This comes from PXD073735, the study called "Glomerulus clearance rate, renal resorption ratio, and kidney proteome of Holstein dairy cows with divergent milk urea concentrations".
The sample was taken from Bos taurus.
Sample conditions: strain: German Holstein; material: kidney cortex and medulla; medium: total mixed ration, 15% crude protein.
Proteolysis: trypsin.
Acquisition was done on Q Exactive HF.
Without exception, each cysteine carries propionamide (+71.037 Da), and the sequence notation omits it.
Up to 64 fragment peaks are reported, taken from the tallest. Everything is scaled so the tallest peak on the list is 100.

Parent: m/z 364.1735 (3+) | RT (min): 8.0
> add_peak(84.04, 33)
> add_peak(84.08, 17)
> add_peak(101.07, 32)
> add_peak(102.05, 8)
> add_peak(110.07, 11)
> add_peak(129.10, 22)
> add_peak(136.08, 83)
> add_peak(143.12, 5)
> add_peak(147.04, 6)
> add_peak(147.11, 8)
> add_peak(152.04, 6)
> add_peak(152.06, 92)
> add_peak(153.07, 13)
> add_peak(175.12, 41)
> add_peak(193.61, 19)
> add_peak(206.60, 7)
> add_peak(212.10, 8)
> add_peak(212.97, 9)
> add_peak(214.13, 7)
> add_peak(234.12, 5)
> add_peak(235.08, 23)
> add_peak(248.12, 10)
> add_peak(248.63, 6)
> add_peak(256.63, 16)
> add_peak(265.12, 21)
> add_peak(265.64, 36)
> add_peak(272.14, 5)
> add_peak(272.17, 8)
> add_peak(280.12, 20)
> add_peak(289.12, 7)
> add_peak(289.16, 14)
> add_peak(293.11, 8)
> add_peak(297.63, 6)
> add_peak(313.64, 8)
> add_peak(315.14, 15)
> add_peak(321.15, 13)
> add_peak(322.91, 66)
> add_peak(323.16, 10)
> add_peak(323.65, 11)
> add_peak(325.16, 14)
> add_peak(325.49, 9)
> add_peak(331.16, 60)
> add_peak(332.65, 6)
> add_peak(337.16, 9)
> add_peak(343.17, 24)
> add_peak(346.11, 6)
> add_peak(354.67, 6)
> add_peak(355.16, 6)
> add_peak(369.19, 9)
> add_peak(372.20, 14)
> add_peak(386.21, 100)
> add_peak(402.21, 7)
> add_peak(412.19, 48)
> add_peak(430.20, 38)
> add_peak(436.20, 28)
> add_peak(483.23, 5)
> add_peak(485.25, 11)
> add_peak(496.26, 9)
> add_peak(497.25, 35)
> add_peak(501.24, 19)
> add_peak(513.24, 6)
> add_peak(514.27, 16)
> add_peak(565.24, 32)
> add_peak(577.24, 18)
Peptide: RGESM[Oxidation]QPNR (confidence 0.99)
PTMs: oxidation on M5 | Precursor mass error: +0.1 ppm | Intensity explained: 45% | Bonds covered: 7 of 8 | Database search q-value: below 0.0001 | Organism: Bos taurus | Observed mass: 1089.499 Da | Residues the ladder does not order: R1-G2
Annotation: y1+ = 175.12, y2+ = 289.16, y3+ = 386.21, y3++ = 193.61, y4+ = 514.27, y5++ = 331.16, b2+ = 214.13, b3+ = 343.17, b4+ = 430.20, b5+ = 577.24, b5++ = 289.12, y2-NH3+ = 272.14, y3-NH3+ = 369.19, y4-H2O+ = 496.26, y4-NH3+ = 497.25, b3-H2O+ = 325.16, b4-H2O+ = 412.19, b4-H2O++ = 206.60, b5-CH4SO+ = 513.24, b5-H2O++ = 280.12, a4+ = 402.21, E-H2O immonium = 84.04, Q immonium = 101.07, E immonium = 102.05